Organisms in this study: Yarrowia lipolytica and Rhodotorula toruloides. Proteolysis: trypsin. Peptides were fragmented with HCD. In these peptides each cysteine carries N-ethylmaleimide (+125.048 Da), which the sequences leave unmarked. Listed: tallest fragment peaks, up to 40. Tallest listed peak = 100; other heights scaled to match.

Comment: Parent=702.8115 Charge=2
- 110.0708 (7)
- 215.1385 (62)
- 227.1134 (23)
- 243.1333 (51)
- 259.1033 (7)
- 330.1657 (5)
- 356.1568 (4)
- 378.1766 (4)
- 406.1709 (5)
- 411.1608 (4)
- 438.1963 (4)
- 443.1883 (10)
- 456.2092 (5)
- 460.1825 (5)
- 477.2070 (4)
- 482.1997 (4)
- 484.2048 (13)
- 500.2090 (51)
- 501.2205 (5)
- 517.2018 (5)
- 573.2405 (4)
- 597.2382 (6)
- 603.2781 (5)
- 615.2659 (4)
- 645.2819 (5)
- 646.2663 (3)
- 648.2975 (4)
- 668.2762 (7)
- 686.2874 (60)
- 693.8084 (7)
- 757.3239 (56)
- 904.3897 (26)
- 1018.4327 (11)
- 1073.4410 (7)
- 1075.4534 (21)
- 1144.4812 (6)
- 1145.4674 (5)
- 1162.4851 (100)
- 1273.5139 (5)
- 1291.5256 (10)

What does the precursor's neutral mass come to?
Neutral mass: 1403.608 Da; formula: (m/z − 1.00728) × 2.

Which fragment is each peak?
227.1134 (y2+), 356.1568 (y3+), 443.1883 (y4+), 500.2090 (y5+), 686.2874 (y6+), 757.3239 (y7+), 904.3897 (y8+), 1018.4327 (y9+), 1075.4534 (y10+), 1162.4851 (y11+), 1291.5256 (y12+), 646.2663 (y12++), 243.1333 (b2+), 330.1657 (b3+), 648.2975 (b6+), 482.1997 (y5-H2O+), 668.2762 (y6-H2O+), 1144.4812 (y11-H2O+), 1145.4674 (y11-NH3+), 573.2405 (y11-NH3++), 1273.5139 (y12-H2O+), 484.2048 (b5-NH3+), 215.1385 (a2+), 693.8084 (p-H2O++), 259.1033 (int SGN), 406.1709 (int SGNF), 411.1608 (int GSEH), 460.1825 (int WGSE), 110.0708 (Imm-H)

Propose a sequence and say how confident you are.
- LESGNFAWGSEHA [very high]

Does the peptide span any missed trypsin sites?
Zero missed sites.

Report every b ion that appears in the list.
b2, b3 and b6.